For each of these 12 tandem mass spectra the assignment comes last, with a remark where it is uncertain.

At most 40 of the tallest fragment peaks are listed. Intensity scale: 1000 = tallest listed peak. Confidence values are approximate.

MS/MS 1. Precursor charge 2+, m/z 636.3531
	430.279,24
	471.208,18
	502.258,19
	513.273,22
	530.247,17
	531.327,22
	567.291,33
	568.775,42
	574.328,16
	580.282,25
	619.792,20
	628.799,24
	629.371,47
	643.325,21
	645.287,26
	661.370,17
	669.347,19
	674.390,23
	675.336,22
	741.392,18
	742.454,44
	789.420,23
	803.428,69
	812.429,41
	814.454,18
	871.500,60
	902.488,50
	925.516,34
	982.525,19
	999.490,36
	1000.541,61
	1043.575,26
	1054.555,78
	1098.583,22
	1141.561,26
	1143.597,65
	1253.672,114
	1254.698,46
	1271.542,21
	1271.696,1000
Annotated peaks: {"y(4)": 430.279, "b(4)": 530.247, "y(6)": 629.371, "b(5)": 643.325, "y(7)": 742.454, "y(8)": 871.500, "y(9)-18": 982.525, "y(9)": 1000.541, "y(10)": 1143.597, "parent": 1271.696}
Interpretation: KE[Methyl]EELQAALAR - probable
Precursor mass error: +2.8 ppm
Observed mass: 1270.692 Da

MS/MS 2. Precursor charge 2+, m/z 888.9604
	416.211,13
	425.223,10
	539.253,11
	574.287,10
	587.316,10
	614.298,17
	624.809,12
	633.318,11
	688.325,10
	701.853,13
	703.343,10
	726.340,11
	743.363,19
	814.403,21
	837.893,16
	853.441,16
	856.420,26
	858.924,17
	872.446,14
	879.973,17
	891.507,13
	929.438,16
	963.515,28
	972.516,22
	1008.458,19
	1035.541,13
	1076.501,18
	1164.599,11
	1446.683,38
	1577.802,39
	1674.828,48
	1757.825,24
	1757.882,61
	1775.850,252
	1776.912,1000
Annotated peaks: {"b(12)(2+)": 688.325, "b(6)-17": 726.340, "b(6)": 743.363, "b(7)": 814.403, "y(15)(2+)": 853.441, "b(8)": 929.438, "y(9)": 963.515, "b(9)": 1076.501, "b(13)": 1446.683, "y(14)": 1577.802, "parent": 1776.912}
Interpretation: AQTK[Carbamidomethyl]EQADFAVEALAK - outside chance; else AQTKE[Carbamidomethyl]QADFAVEALAK - outside chance
Same sequence; the site is what is uncertain.
Observed mass: 1775.906 Da

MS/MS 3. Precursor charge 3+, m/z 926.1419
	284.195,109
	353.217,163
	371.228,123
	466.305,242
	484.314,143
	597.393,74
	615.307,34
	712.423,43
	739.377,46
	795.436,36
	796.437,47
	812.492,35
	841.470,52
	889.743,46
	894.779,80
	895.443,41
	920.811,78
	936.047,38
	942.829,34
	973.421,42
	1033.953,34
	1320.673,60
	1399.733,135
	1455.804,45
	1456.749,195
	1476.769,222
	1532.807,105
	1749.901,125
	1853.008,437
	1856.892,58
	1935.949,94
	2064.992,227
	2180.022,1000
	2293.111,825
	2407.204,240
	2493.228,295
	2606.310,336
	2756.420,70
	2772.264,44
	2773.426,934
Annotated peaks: {"b(3)": 284.195, "b(4)-18": 353.217, "b(4)": 371.228, "b(5)-18": 466.305, "b(5)": 484.314, "b(6)": 597.393, "b(7)": 712.423, "y(14)(2+)": 795.436, "b(8)": 841.470, "y(12)": 1320.673, "b(12)": 1456.749, "y(13)": 1476.769, "y(15)": 1749.901, "y(16)": 1935.949, "y(17)": 2064.992, "y(18)": 2180.022, "y(19)": 2293.111, "y(21)": 2493.228, "y(22)": 2606.310}
Interpretation: GIISILDEE[Carbamidomethyl]C[Carbamidomethyl]LRPGEATDLTFLEK - uncertain
Observed mass: 2775.404 Da

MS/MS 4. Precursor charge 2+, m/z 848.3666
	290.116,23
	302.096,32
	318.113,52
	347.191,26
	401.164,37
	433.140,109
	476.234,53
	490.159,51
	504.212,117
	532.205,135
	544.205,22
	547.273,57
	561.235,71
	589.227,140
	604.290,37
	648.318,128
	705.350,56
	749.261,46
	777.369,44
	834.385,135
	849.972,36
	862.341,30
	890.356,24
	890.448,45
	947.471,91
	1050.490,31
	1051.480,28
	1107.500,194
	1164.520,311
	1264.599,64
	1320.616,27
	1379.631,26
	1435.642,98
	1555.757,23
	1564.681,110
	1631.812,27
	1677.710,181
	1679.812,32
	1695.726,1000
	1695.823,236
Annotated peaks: {"y(3)": 347.191, "internal EDGV": 401.164, "b(4)": 433.140, "y(4)": 476.234, "a(5)": 504.212, "b(5)": 532.205, "y(5)": 547.273, "a(6)": 561.235, "b(6)": 589.227, "y(6)": 648.318, "b(7)": 749.261, "y(7)": 834.385, "b(8)": 862.341, "y(8)": 947.471, "y(9)": 1107.500, "y(10)": 1164.520, "y(12)": 1320.616, "y(13)": 1435.642, "y(14)": 1564.681, "parent": 1695.726}
Interpretation: MEDGVGC[Carbamidomethyl]LE[Carbamidomethyl]TAEEAK - favoured
Observed mass: 1694.719 Da

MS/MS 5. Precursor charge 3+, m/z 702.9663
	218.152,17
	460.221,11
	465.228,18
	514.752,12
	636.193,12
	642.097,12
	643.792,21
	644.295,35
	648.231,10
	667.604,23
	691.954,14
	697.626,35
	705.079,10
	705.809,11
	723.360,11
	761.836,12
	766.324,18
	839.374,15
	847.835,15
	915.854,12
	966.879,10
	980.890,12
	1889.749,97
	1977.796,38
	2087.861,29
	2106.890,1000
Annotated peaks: {"y(2)": 218.152, "y(10)(2+)": 465.228, "y(11)(2+)": 514.752, "y(13)(2+)": 643.792, "b(15)(2+)": 766.324, "b(20)(2+)": 980.890, "b(19)": 1889.749, "parent": 2106.890}
Interpretation: KGTGDC[Carbamidomethyl]SDEEVD[Dehydrated]GKADGADAK - outside chance
Observed mass: 2105.877 Da

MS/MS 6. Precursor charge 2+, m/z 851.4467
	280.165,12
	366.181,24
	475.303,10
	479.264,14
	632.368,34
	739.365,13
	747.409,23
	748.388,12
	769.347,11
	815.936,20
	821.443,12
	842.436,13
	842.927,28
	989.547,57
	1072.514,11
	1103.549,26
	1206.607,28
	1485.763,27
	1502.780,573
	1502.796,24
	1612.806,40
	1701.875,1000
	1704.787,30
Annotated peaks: {"b(4)-18": 366.181, "b(5)-18": 479.264, "y(6)": 632.368, "y(7)": 747.409, "y(15)(2+)": 815.936, "parent-18(2+)": 842.436, "parent-17(2+)": 842.927, "y(9)": 989.547, "y(14)-17": 1485.763, "y(14)": 1502.780, "y(15)-18": 1612.806}
Interpretation: AQPSITDNKDGTVTVR - probable
Precursor mass error: +5.6 ppm
Observed mass: 1700.879 Da

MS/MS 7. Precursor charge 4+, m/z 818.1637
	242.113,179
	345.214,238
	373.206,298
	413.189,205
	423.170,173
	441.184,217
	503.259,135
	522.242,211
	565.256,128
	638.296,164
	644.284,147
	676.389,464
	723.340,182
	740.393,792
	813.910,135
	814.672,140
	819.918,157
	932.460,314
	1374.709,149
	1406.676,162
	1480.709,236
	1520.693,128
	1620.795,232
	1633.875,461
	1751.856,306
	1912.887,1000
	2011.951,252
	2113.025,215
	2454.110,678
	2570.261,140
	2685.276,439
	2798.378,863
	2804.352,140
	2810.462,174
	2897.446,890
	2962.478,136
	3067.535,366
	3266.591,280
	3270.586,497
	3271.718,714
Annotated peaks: {"b(3)-18": 242.113, "a(4)": 345.214, "b(4)": 373.206, "y(6)-64": 676.389, "internal PIYEGY": 723.340, "y(6)": 740.393, "parent-17(4+)": 813.910, "y(23)": 2570.261, "y(24)": 2685.276, "y(25)": 2798.378, "y(26)": 2897.446, "y(28)": 3067.535}
Interpretation: TTGIVLDSGDGVTH[Carbamidomethyl]NVPIYEGYALPHAIM[Oxidation]R - outside chance; else TTGIVLDSGDGVTHNVPIYE[Carbamidomethyl]GYALPHAIM[Oxidation]R - outside chance
Same sequence; the site is what is uncertain.
Observed mass: 3268.626 Da

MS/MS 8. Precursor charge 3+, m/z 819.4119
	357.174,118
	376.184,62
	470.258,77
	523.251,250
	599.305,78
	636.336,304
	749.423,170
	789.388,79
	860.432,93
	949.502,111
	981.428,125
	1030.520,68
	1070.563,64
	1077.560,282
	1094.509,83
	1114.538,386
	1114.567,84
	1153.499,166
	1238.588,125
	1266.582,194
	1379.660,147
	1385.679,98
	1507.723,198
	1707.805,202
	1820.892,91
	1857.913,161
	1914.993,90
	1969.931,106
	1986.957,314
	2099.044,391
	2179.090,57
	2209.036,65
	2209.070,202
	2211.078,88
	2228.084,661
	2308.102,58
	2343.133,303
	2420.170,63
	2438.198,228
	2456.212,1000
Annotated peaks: {"b(3)": 357.174, "y(3)": 376.184, "b(4)": 470.258, "y(4)": 523.251, "b(5)": 599.305, "y(5)": 636.336, "y(6)": 749.423, "y(8)": 949.502, "y(9)": 1077.560, "y(18)(2+)": 1114.567, "b(9)": 1153.499, "a(10)": 1238.588, "b(10)": 1266.582, "b(11)": 1379.660, "b(12)": 1507.723, "b(14)": 1707.805, "b(15)": 1820.892, "y(15)": 1857.913, "y(16)-17": 1969.931, "y(16)": 1986.957, "y(18)-17": 2211.078, "y(18)": 2228.084, "y(19)": 2343.133, "parent": 2456.212}
Interpretation: IDQLEC[Propionamide]DHQLIQEALIFDNK - favoured
Observed mass: 2455.214 Da

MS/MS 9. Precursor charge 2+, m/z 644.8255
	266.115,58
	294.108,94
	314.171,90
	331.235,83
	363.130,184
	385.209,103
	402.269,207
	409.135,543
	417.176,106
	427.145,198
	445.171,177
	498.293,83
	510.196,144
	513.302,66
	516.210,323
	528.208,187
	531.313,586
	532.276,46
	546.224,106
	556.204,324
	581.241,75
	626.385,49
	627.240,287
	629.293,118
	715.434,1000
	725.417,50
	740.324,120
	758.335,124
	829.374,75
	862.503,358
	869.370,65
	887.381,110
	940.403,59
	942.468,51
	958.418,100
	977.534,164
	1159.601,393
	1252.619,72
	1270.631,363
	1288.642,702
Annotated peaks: {"b(3)-18": 294.108, "internal AIE": 314.171, "y(3)": 331.235, "internal AIEA": 385.209, "y(4)": 402.269, "b(4)-18": 409.135, "b(4)": 427.145, "internal Q[Ammonia-loss]ADF": 445.171, "y(5)-18": 513.302, "y(5)": 531.313, "b(5)-18": 556.204, "y(6)-18": 626.385, "b(6)-18": 627.240, "y(7)": 715.434, "b(7)-18": 740.324, "b(7)": 758.335, "y(8)": 862.503, "b(8)-18": 869.370, "b(8)": 887.381, "b(9)-18": 940.403, "b(9)": 958.418, "y(9)": 977.534, "y(11)": 1159.601, "parent": 1288.642}
Interpretation: EQ[Ammonia-loss]ADFAIEALAK - outside chance; else EQ[Ammonia-loss]ADFALEALAK - outside chance
These differ only by I and L, which have the same mass.
Observed mass: 1287.636 Da

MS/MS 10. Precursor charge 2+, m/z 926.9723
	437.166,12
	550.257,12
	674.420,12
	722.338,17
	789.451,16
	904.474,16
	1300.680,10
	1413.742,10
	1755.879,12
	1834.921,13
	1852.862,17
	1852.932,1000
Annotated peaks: {"y(6)": 674.420, "b(7)": 722.338, "y(7)": 789.451, "y(8)": 904.474, "y(16)": 1755.879, "parent": 1852.932}
Interpretation: PPDPTVDQVDDTSIVVR - probable
Precursor mass error: +4.7 ppm
Observed mass: 1851.930 Da

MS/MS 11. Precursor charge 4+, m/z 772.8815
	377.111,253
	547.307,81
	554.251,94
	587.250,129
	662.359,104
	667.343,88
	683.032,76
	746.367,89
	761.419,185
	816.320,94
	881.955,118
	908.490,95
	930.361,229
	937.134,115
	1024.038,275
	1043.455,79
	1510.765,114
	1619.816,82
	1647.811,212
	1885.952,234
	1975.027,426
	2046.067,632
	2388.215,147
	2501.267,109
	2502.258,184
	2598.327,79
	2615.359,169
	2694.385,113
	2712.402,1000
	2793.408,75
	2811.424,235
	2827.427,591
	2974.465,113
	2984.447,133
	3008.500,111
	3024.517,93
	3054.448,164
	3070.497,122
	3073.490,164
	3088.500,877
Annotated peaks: {"b(3)": 377.111, "y(8)(2+)": 547.307, "b(5)": 587.250, "y(5)": 662.359, "internal PLNDNI": 667.343, "y(6)": 761.419, "b(7)": 816.320, "y(7)": 908.490, "b(8)": 930.361, "b(9)": 1043.455, "y(12)": 1510.765, "y(13)": 1647.811, "y(16)": 1975.027, "y(17)": 2046.067, "y(20)": 2388.215, "y(21)": 2502.258, "y(22)-17": 2598.327, "y(22)": 2615.359, "y(23)-18": 2694.385, "y(23)": 2712.402, "y(24)": 2827.427, "y(25)": 2974.465, "parent": 3088.500}
Interpretation: NM[Oxidation]DPLNDNIATLLHQSSDK[Carbamidomethyl]FVSELWK - favoured
Observed mass: 3087.497 Da

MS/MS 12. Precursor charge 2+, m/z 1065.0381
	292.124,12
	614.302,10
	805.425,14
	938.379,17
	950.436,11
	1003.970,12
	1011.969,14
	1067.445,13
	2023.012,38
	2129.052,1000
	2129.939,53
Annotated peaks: {"b(2)": 292.124, "b(7)": 805.425, "parent": 2129.052}
Interpretation: YQAAVSK[Carbamidomethyl]QSSPASYTNELK - outside chance; else [Carbamidomethyl]-YQAAVSKQSSPASYTNELK - outside chance
Same sequence; the site is what is uncertain.
Observed mass: 2128.062 Da

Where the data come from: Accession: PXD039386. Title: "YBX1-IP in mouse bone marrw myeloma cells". The sample analysed here came from Mus musculus. Conditions of this sample: material: bone marrow myeloma cells; treatment: immunoprecipitation with anti-YBX1 antibody; extract: YBX1 immunoprecipitate, in-gel trypsin digest. The peptides result from digestion with trypsin. Setup: Q Exactive HF, CID.